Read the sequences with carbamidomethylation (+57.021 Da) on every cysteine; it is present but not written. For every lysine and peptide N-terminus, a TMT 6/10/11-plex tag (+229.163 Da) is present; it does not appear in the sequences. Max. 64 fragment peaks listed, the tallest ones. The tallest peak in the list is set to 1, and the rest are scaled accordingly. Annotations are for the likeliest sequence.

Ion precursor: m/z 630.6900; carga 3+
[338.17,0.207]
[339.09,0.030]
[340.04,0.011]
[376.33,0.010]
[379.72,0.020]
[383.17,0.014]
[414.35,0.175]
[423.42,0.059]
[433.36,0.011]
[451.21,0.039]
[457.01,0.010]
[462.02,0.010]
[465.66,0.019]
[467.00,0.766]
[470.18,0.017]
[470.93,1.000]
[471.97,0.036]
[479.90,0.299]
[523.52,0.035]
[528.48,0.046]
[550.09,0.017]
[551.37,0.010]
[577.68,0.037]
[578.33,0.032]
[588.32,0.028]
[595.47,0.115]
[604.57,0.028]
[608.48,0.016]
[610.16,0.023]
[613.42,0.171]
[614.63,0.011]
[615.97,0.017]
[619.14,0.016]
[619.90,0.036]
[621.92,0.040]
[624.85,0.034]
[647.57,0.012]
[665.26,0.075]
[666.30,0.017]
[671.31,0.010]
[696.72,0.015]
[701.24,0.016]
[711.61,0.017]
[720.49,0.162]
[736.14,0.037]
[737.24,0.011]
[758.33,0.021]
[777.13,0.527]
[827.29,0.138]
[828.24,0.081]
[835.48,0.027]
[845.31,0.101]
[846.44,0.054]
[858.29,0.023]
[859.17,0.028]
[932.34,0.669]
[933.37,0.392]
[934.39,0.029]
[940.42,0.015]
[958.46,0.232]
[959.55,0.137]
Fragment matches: 338.17 -> y2 +YR; 451.21 -> y3 +L; 665.26 -> y5 +DV; 835.48 -> y7 +VA; 932.34 -> y8 +P; 467.00 -> y8^2; 595.47 -> y11^2 +GSL; 588.32 -> b3 +QTE; 758.33 -> b5 +LG; 845.31 -> b6 +S; 958.46 -> b7 +L; 479.90 -> b7^2; 613.42 -> b10^2 +PVA; 720.49 -> b12^2 +DV; 777.13 -> b13^2 +L; 827.29 -> b6-H2O; 470.93 -> b7-H2O^2; 666.30 -> y5 isotope; 828.24 -> b6-H2O isotope; 846.44 -> b6 isotope; 933.37 -> y8 isotope; 959.55 -> b7 isotope
Possible identities:
  QTELGSLPVADVLYR	99%
Chemical formula: C82[13C]4H141N20[15N]O26 | Calculated monoisotopic mass: 1889.0461 Da | Mass error: +1.1 ppm | Matched intensity: 84% | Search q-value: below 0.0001 | Protein: HECT domain E3 ubiquitin protein ligase 4 (Hectd4, E9Q2E4) | Organism: Mus musculus | Neutral mass: 1889.048 Da

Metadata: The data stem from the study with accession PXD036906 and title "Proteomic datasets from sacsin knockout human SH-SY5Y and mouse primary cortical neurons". Organism: Mus musculus. Proteins were cut into peptides with trypsin. Spectra were acquired by CID fragmentation. Fragments were measured at unit resolution, so match them within 0.5 m/z.